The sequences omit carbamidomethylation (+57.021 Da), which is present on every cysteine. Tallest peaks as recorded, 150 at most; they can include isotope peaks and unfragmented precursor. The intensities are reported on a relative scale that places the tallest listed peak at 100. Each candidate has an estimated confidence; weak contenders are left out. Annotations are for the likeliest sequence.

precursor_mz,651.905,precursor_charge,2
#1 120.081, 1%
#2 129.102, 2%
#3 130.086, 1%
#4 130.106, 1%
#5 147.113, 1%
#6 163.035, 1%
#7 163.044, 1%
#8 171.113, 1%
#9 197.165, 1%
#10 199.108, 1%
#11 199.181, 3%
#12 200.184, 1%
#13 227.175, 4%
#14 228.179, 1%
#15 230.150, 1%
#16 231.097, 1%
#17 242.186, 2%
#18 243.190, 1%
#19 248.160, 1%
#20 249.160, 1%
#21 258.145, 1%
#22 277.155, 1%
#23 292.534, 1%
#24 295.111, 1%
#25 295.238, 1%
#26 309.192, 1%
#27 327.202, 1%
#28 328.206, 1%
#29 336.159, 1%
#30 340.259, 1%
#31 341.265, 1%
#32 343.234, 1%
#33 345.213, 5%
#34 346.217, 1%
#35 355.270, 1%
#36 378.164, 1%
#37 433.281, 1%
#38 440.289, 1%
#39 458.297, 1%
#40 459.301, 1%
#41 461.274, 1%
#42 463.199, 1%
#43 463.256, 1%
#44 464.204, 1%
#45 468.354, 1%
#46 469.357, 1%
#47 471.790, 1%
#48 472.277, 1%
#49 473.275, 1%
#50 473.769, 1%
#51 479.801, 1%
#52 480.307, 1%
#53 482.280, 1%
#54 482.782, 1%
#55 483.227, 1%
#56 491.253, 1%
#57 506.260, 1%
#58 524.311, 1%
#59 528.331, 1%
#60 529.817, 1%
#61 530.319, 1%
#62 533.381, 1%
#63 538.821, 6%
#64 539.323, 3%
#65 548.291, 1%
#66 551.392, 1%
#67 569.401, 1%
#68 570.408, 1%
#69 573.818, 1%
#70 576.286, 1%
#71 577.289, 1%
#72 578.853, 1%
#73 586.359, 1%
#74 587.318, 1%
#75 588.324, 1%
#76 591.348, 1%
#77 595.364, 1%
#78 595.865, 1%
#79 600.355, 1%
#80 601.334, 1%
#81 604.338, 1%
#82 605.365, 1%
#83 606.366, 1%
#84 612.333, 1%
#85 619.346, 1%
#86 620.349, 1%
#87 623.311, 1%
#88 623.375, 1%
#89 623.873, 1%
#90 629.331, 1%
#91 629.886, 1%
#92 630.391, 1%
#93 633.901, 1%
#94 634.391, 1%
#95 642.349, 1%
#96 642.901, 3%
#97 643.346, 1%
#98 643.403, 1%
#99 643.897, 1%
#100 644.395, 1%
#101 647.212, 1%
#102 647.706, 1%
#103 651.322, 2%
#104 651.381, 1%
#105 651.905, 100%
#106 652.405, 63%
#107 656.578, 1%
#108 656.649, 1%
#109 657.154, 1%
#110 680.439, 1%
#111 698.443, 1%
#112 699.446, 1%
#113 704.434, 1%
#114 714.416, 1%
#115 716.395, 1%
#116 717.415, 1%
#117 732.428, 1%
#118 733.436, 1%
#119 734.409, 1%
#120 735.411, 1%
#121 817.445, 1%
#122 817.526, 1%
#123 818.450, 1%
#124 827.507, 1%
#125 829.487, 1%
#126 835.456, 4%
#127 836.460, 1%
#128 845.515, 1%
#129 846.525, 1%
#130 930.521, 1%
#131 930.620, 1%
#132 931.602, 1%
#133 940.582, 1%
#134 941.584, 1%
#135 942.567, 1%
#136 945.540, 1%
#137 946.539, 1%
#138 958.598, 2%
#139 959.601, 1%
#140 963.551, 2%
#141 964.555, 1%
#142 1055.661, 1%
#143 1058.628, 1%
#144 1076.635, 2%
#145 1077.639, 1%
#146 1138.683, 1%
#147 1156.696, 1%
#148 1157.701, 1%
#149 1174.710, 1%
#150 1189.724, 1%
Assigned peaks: imm F (120.081) | y1-18 (129.102) | y1-17 (130.086) | y1-18 isotope (130.106) | y1 (147.113) | internal-PT-28 (171.113) | internal-PT (199.108) | a2 (199.181) | a2 isotope (200.184) | b2 (227.175) | b2 isotope (228.179) | y2-18 (230.150) | internal-TE (231.097) | internal-IK (242.186) | internal-IK isotope (243.190) | y2 (248.160) | y3-18 (327.202) | y3-18 isotope (328.206) | b3 (340.259) | b3 isotope (341.265) | internal-IKT (343.234) | y3 (345.213) | y3 isotope (346.217) | internal-IIK (355.270) | internal-TEF (378.164) | y4-18 (440.289) | y4 (458.297) | y4 isotope (459.301) | b4 (468.354) | b4 isotope (469.357) | internal-IKTE (472.277) | y8-18^2 (473.275) | y8-17^2 (473.769) | b8^2 (479.801) | b8^2 isotope (480.307) | y8^2 (482.280) | y8^2 isotope (482.782) | internal-TEFL (491.253) | internal-KTEF (506.260) | b9^2 (528.331) | y9-18^2 (529.817) | y9-18^2 isotope (530.319) | y9^2 (538.821) | y9^2 isotope (539.323) | b5-18 (551.392) | b5 (569.401) | b5 isotope (570.408) | b10^2 (578.853) | y10-18^2 (586.359) | y10^2 (595.364) | y10^2 isotope (595.865) | y5 (605.365) | y5 isotope (606.366) | p-18^2 (642.901) | p-18^2 isotope (643.403) | p^2 (651.905) | p^2 isotope (652.405) | b6-18 (680.439) | b6 (698.443) | b6 isotope (699.446) | y6-18 (716.395) | y6 (734.409) | y6 isotope (735.411) | y7-18 (817.445) | y7-18 isotope (818.450) | b7-18 (827.507) | y7 (835.456) | y7 isotope (836.460) | b7 (845.515) | b7 isotope (846.525) | b8-18 (940.582) | b8-18 isotope (941.584) | y8-18 (945.540) | y8-18 isotope (946.539) | b8 (958.598) | b8 isotope (959.601) | y8 (963.551) | y8 isotope (964.555) | y9-18 (1058.628) | y9 (1076.635) | y9 isotope (1077.639) | b10-18 (1138.683) | b10 (1156.696) | b10 isotope (1157.701) | y10 (1189.724)
Best candidate: LIIKTEFLPTK
Est. probability: 99%
Mods: none

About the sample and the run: Conditions of this sample: run type: standard. Precursors were fragmented using HCD. The sample consists of synthetic peptides.